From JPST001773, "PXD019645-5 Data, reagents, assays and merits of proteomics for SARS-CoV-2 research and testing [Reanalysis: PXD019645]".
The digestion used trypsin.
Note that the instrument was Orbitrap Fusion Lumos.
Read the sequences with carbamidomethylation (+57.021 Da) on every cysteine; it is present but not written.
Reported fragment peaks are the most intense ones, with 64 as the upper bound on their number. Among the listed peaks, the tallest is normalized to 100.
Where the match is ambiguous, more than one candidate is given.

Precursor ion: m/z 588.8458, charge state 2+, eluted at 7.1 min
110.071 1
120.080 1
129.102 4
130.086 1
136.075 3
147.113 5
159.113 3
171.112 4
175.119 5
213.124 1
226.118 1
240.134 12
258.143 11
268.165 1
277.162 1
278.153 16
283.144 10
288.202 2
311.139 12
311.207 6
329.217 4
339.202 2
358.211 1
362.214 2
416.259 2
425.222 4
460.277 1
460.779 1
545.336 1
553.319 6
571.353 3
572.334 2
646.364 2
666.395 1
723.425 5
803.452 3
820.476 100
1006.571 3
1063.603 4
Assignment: IGSVPGIHQLR, 99%
Chemical formula: C52H89N17O14; Theoretical neutral mass: 1175.6775 Da; Mass error: -0.4 ppm; Intensity explained: 67%; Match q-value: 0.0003; Measured neutral mass: 1175.677 Da; Stretches of unproven order: none
Marked peaks: H immonium (110.07) | b2 (171.11) | y1 (175.12) | b3-H2O (240.13) | b3 (258.14) | int PGI (268.17) | y2 (288.20) | b4-H2O (339.20) | y6++ (362.21) | y3 (416.26) | y8++ (460.28) | y4 (553.32) | int PGIHQL (646.36) | y5 (666.40) | y6 (723.43) | y7-NH3 (803.45) | y7 (820.48) | y9 (1006.57) | y10 (1063.60)